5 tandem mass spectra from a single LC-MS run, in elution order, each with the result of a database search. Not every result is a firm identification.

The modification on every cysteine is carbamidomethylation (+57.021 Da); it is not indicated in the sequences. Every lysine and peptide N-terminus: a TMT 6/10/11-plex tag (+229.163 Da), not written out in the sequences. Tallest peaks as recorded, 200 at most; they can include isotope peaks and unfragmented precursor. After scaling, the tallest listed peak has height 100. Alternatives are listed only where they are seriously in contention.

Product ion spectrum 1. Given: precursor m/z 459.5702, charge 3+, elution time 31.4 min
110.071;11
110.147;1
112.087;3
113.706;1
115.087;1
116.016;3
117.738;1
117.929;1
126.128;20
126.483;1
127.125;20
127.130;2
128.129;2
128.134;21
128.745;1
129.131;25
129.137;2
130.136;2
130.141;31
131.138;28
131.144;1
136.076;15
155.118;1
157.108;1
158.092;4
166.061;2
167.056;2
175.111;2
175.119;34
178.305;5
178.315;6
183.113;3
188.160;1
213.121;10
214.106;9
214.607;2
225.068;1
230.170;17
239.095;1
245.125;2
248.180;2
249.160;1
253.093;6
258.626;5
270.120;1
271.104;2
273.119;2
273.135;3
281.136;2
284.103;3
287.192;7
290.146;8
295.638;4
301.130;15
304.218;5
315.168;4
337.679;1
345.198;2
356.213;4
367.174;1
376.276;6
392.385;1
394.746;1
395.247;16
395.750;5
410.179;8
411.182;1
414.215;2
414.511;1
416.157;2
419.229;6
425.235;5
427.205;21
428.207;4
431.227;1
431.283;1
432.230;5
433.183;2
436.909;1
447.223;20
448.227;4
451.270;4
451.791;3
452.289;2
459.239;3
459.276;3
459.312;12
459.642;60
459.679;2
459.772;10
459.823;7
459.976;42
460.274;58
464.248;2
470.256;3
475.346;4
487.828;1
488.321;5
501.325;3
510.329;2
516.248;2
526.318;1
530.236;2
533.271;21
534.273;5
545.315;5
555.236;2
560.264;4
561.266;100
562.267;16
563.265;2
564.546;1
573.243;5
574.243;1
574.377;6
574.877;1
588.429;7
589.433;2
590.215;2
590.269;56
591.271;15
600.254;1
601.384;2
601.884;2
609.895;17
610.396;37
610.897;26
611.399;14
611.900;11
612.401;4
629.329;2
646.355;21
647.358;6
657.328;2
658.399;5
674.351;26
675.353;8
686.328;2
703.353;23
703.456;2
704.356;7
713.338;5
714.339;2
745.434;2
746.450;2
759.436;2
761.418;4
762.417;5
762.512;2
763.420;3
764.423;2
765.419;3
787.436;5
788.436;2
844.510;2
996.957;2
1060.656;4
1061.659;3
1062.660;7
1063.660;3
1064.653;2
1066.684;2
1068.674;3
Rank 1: GCNLLYHDR
Confidence: 99%
Explained peaks: 110.07 immonium H; 112.09 immonium R-NH3; 126.13 reporter; 127.13 reporter; 127.13 reporter; 128.13 reporter; 128.13 reporter; 129.13 reporter; 129.14 reporter; 130.14 reporter; 130.14 reporter; 131.14 reporter; 131.14 reporter; 136.08 immonium Y; 157.11 y1-H2O; 158.09 y1-NH3; 175.12 y1; 214.11 y3++; 214.61 y3++ 13C; 230.17 whole tag; 253.09 int(HD); 273.12 y2-NH3; 273.14 int(YH-CO); 287.19 b1; 290.15 y2; 295.64 y4++; 301.13 int(YH); 410.18 y3-NH3; 411.18 y3-NH3 13C; 414.22 int(LYH); 416.16 int(YHD); 419.23 a2; 427.21 y3; 428.21 y3 13C; 447.22 b2; 448.23 b2 13C; 533.27 a3; 534.27 a3 13C; 561.27 b3; 562.27 b3 13C; 563.27 b3 13C2; 573.24 y4-NH3; 574.24 y4-NH3 13C; 590.27 y4; 591.27 y4 13C; 646.36 a4; 647.36 a4 13C; 657.33 b4-NH3; 674.35 b4; 675.35 b4 13C; 686.33 y5-NH3; 703.35 y5; 704.36 y5 13C; 759.44 a5; 787.44 b5; 788.44 b5 13C

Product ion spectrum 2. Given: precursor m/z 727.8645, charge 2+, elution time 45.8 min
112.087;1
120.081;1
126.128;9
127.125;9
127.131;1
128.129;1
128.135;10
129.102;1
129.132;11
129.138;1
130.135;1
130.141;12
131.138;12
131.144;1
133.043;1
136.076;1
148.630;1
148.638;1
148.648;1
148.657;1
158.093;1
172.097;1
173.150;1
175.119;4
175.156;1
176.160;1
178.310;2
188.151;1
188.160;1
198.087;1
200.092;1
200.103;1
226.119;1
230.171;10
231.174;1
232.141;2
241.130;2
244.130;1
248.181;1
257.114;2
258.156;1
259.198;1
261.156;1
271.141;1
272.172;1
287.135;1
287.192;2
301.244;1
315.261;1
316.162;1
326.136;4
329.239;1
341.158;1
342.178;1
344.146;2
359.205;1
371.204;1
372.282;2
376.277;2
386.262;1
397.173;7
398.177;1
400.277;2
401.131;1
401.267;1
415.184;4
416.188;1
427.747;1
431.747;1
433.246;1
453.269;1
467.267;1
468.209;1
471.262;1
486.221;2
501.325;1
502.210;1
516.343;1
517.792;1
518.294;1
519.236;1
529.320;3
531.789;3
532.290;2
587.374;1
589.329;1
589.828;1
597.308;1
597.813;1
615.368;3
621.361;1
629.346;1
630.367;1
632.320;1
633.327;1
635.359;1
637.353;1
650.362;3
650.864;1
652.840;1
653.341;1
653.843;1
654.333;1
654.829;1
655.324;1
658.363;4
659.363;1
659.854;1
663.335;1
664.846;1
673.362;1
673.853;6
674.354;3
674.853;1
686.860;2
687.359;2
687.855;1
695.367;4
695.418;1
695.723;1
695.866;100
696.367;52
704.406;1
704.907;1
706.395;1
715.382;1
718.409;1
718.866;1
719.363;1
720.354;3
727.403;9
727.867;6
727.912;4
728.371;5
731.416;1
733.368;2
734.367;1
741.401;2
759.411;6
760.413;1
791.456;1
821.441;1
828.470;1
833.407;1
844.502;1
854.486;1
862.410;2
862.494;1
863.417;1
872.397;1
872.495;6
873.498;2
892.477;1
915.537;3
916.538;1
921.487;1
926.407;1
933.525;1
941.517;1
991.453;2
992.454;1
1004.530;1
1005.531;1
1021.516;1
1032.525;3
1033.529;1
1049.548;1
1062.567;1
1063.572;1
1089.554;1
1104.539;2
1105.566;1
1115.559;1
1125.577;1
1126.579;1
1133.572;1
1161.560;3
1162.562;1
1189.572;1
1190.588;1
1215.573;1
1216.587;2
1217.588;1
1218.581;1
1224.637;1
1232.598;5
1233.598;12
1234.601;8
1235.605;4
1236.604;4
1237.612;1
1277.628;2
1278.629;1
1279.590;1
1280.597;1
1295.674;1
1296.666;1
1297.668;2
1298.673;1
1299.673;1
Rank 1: GLEETLCTM[Oxidation]R
Confidence: 90%
Explained peaks: 112.09 immonium R-NH3; 126.13 reporter; 127.13 reporter; 127.13 reporter; 128.13 reporter; 128.14 reporter; 129.13 reporter; 129.14 reporter; 130.14 reporter; 130.14 reporter; 131.14 reporter; 131.14 reporter; 133.04 immonium C(cam); 158.09 y1-NH3; 175.12 y1; 230.17 whole tag; 231.17 whole tag 13C; 258.16 y2-CH4SO; 259.20 a1; 287.19 b1; 359.21 y3-CH4SO; 372.28 a2; 400.28 b2; 501.33 a3; 519.24 y4-CH4SO; 529.32 b3; 630.37 a4; 632.32 y5-CH4SO; 633.33 y5-CH4SO 13C; 658.36 b4; 659.36 b4 13C; 695.87 prec-CH4SO++; 696.37 prec-CH4SO++ 13C; 718.87 prec-H2O++; 719.36 prec-H2O++ 13C; 727.87 prec++; 728.37 prec++ 13C; 731.42 a5; 733.37 y6-CH4SO; 734.37 y6-CH4SO 13C; 741.40 b5-H2O; 759.41 b5; 760.41 b5 13C; 844.50 a6; 854.49 b6-H2O; 862.41 y7-CH4SO; 863.42 y7-CH4SO 13C; 872.50 b6; 873.50 b6 13C; 926.41 y7; 991.45 y8-CH4SO; 992.45 y8-CH4SO 13C; 1004.53 a7; 1005.53 a7 13C; 1032.53 b7; 1033.53 b7 13C; 1104.54 y9-CH4SO; 1115.56 b8-H2O; 1133.57 b8

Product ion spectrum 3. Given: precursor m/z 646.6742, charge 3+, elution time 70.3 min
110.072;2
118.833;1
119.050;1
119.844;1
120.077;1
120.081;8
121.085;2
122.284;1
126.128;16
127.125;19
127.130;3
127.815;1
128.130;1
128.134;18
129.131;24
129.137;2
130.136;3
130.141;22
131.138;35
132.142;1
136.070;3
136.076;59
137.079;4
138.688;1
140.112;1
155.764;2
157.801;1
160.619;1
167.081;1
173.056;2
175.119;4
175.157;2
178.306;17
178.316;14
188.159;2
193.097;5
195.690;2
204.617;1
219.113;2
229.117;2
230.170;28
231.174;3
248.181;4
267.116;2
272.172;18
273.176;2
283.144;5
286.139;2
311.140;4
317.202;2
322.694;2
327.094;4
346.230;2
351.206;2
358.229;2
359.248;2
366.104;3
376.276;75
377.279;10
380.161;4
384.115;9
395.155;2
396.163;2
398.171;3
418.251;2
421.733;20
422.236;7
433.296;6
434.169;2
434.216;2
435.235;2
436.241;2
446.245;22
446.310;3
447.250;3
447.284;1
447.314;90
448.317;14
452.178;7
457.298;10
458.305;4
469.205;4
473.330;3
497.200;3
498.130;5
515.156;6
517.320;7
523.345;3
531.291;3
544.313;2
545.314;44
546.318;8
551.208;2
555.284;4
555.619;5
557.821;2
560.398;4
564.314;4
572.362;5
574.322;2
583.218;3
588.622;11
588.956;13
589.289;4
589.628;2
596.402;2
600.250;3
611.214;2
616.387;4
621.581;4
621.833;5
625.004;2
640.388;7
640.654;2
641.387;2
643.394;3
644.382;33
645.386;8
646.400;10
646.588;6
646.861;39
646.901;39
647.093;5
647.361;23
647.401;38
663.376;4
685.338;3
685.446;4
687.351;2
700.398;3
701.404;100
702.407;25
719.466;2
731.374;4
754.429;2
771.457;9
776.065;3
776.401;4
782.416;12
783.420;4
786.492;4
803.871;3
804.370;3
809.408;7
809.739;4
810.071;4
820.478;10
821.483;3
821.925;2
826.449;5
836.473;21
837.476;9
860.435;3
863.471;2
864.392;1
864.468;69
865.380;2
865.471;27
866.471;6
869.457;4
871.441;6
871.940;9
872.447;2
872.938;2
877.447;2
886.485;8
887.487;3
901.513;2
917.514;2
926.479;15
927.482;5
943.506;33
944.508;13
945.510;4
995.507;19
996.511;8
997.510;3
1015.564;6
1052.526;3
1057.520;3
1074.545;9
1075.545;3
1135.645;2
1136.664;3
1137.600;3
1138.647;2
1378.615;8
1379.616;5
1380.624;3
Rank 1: SEVVGYMGDD[Dehydrated]NLAK
Confidence: 85%
Runners-up: none of these [15%]
Explained peaks: 126.13 reporter; 127.13 reporter; 127.13 reporter; 128.13 reporter; 128.13 reporter; 129.13 reporter; 129.14 reporter; 130.14 reporter; 130.14 reporter; 131.14 reporter; 132.14 reporter 13C; 136.08 immonium Y; 137.08 immonium Y 13C; 173.06 int(GD); 229.12 int(EV); 230.17 whole tag; 231.17 whole tag 13C; 317.20 b1; 327.09 int(DD[Dehydrated]N); 359.25 y1-NH3; 376.28 y1; 377.28 y1 13C; 384.12 int(GDD[Dehydrated]N); 418.25 a2; 435.24 y6-NH3++; 446.25 b2; 447.25 b2 13C; 447.31 y2; 448.32 y2 13C; 517.32 a3; 545.31 b3; 546.32 b3 13C; 560.40 y3; 616.39 a4; 644.38 b4; 645.39 b4 13C; 701.40 b5; 702.41 b5 13C; 754.43 y5-NH3; 771.46 y5; 836.47 a6; 837.48 a6 13C; 864.47 b6; 865.47 b6 13C; 866.47 b6 13C2; 869.46 y6-NH3; 886.49 y6; 887.49 y6 13C; 926.48 y7-NH3; 927.48 y7-NH3 13C; 943.51 y7; 944.51 y7 13C; 945.51 y7 13C2; 995.51 b7; 996.51 b7 13C; 997.51 b7 13C2; 1052.53 b8; 1057.52 y8-NH3; 1074.55 y8; 1075.55 y8 13C; 1378.62 b11; 1379.62 b11 13C; 1380.62 b11 13C2

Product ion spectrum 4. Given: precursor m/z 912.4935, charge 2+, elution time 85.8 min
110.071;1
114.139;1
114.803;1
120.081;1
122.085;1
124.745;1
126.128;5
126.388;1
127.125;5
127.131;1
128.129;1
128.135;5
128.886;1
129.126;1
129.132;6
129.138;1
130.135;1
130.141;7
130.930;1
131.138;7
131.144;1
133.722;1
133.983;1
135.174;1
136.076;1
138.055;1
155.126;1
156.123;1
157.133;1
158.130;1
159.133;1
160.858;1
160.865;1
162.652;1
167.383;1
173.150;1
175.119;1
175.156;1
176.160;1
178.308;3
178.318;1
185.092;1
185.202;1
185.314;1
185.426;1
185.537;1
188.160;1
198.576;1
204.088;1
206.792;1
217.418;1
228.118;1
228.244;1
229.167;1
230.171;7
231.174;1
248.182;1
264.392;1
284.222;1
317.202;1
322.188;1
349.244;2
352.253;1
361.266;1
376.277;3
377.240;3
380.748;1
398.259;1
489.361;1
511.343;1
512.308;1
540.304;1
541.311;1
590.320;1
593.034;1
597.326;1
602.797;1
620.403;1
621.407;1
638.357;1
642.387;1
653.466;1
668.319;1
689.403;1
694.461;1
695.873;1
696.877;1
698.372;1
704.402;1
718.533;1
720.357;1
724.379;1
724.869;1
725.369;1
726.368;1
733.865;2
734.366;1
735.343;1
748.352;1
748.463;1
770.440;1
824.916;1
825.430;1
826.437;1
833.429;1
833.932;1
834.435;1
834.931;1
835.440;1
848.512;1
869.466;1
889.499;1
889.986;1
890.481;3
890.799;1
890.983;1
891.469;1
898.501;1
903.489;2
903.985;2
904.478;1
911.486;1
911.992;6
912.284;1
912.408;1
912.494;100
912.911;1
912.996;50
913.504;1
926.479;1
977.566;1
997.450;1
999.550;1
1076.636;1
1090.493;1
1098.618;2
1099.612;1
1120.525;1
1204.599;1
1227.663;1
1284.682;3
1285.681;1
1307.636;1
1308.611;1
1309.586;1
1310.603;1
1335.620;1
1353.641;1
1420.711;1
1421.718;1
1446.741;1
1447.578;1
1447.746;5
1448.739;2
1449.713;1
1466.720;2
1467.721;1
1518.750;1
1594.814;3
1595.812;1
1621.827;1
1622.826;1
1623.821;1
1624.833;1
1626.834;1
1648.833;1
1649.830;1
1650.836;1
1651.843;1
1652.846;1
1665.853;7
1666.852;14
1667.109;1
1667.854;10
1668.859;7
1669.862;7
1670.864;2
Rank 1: no peptide assigned

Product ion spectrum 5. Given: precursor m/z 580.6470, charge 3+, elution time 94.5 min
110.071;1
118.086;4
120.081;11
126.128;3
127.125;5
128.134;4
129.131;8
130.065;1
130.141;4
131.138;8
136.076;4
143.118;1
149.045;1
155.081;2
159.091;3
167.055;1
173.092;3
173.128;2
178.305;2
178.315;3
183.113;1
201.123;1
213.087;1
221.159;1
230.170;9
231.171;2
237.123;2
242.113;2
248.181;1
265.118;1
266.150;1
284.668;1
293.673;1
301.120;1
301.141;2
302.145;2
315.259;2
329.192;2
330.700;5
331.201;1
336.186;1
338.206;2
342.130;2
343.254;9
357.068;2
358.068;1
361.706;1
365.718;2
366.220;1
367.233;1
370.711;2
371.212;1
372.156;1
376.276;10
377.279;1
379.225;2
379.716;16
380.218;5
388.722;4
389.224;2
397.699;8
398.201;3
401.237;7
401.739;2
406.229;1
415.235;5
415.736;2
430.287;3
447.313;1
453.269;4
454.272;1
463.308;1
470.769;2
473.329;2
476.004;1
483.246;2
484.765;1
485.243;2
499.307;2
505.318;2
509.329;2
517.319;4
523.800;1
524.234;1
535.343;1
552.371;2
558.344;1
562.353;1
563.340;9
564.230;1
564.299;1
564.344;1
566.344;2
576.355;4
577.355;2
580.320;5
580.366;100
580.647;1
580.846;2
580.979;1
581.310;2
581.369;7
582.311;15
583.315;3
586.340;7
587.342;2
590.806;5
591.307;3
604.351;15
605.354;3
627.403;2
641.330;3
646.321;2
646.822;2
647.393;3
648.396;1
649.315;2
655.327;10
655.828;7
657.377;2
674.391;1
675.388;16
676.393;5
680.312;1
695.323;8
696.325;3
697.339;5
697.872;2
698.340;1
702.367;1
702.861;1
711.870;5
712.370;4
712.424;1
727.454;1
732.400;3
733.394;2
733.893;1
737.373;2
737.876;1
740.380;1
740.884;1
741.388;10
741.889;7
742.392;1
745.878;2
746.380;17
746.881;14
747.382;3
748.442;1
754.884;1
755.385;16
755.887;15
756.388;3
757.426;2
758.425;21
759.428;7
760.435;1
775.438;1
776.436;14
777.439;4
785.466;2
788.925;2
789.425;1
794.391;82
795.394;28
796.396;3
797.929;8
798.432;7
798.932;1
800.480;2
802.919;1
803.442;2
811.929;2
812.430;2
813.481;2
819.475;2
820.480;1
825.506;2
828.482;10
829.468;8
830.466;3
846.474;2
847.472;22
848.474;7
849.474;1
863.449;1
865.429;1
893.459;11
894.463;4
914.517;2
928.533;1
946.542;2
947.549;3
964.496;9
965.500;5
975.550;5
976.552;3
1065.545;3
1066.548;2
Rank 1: none found

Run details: The sample was sourced from Arabidopsis thaliana. Seedlings lysed in urea/SDS buffer, FASP digestion, TMT6 labelling, offline pre-fractionation on Ultimate 3000, nano-LC-MS/MS on Orbitrap Fusion Lumos with EASY-nLC; Proteome Discoverer 2.1 and Scaffold Q+. Conditions of this sample: strain: Col-4; material: seedlings; genotype: wild type; medium: half-strength Murashige and Skoog, 1% sucrose, agar; fraction: 5. Protease: trypsin. Precursors were fragmented using HCD; instrument: Orbitrap Fusion Lumos.